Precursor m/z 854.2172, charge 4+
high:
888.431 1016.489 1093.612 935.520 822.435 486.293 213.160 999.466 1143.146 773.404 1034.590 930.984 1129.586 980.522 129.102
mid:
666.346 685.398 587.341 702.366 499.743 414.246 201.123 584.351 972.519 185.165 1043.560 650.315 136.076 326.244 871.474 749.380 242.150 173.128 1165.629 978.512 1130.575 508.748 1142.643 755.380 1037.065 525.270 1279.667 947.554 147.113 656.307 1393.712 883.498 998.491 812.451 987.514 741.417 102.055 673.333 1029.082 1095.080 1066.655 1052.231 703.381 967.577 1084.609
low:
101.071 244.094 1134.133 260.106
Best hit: VLIPTKLSDVAANTLKTAGYEVIQDADTPLEK
Confidence: high
Competing matches: none
Elemental formula: C152H253N37O51
Theoretical neutral mass: 3412.8341 Da
Precursor mass error: +1.6 ppm
Backbone bonds with an ion: 15 of 31
Protein: D-3-phosphoglycerate dehydrogenase (Amuc_0705, B2UQ07)
Location: 4-35
Taxon: Akkermansia muciniphila
Precursor neutral mass: 3412.840 Da
Order not fixed by the main ion series: V1-L2, P4-D9, A11-G19, P29-E31
Fragment assignments: 888.431 -> y8, 1016.489 -> y9, 1093.612 -> b21²⁺, 486.293 -> y4, 213.160 -> b2, 999.466 -> y9-NH3, 1143.146 -> b22²⁺, 773.404 -> y7, 129.102 -> y1-H2O, 587.341 -> y5, 702.366 -> y6, 499.743 -> y9-H2O²⁺, 185.165 -> a2, 136.076 -> imm(Y), 326.244 -> b3, 242.150 -> int. IQ, 1130.575 -> y21-NH3²⁺, 508.748 -> y9²⁺, 947.554 -> b19²⁺, 147.113 -> y1, 987.514 -> y18-NH3²⁺, 102.055 -> imm(E), 1029.082 -> b20²⁺, 1066.655 -> b10, 967.577 -> b9, 1084.609 -> b21-H2O²⁺, 101.071 -> imm(Q), 244.094 -> int. QD, 1134.133 -> b22-H2O²⁺
Likely co-fragmented peptide: SLLNNMVIGVSEGFVK (2+, m/z 853.96): 201.123 -> b2, 666.346 -> y6, 673.333 -> b6, 822.435 -> y8, 935.520 -> y9, 1034.590 -> y10, 1165.629 -> y11, 1279.667 -> y12, 1393.712 -> y13

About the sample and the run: Species of origin: Akkermansia muciniphila ATCC BAA-835. Sample details: strain: MucT (ATCC BAA-835); material: cells; medium: basal medium; treatment: vehicle control; time: 21 h. Peptides were produced with trypsin as the protease. MS instrument: Orbitrap Exploris 480 | fragmentation: HCD.